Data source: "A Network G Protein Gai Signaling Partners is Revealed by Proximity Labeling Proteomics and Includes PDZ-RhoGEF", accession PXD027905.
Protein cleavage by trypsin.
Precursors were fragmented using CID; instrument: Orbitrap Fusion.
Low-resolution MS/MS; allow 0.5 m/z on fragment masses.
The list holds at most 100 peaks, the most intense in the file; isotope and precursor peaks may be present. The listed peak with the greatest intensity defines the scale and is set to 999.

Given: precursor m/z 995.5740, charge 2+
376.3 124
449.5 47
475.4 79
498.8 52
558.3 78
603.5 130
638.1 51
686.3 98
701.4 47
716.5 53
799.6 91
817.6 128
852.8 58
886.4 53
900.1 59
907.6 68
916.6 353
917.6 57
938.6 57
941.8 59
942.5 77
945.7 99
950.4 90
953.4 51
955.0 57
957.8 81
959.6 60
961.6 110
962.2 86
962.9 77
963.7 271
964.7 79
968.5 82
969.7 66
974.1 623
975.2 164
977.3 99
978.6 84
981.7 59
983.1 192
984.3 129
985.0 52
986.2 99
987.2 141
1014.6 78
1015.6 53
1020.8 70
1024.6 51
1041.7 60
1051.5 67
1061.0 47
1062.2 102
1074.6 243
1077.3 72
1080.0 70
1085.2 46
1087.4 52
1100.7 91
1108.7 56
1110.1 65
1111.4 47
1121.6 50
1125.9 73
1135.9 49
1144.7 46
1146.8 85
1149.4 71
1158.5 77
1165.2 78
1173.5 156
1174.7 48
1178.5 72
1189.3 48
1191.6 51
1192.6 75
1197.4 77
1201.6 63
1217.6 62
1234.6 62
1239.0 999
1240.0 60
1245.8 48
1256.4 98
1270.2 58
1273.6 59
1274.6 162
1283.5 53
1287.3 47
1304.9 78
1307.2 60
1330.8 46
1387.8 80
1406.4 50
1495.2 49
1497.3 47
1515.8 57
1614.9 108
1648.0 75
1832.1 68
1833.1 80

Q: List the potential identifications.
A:
#1 (tmt)-LSQQLC(cam)DVTLQVK(tmt): 99%

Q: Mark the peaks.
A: [(916.6, "y6"), (1074.6, "b7"), (1274.6, "b9"), (603.5, "y3"), (817.6, "y5"), (376.3, "y1"), (1614.9, "b12"), (799.6, "b5 or y5-H2O"), (1387.8, "b10"), (475.4, "y2"), (1014.6, "y7-NH3"), (1304.9, "y9"), (558.3, "b3"), (942.5, "b6-NH3"), (1648.0, "y12"), (959.6, "b6"), (1515.8, "b11"), (917.6, "y6 isotope"), (716.5, "y4"), (1015.6, "y7-NH3 isotope"), (1191.6, "y8"), (1174.7, "y8-NH3")]

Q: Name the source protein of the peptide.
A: Kelch-like ECH-associated protein 1 (KEAP1, Q14145), residues 72 to 84.

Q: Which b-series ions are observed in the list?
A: b3, b6, b7, b9, b10, b11 and b12.

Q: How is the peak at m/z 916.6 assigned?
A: The identity of the m/z 916.6 peak is y6: the last 6 residues (VTLQVK), charge 1+.

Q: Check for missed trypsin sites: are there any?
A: No missed sites.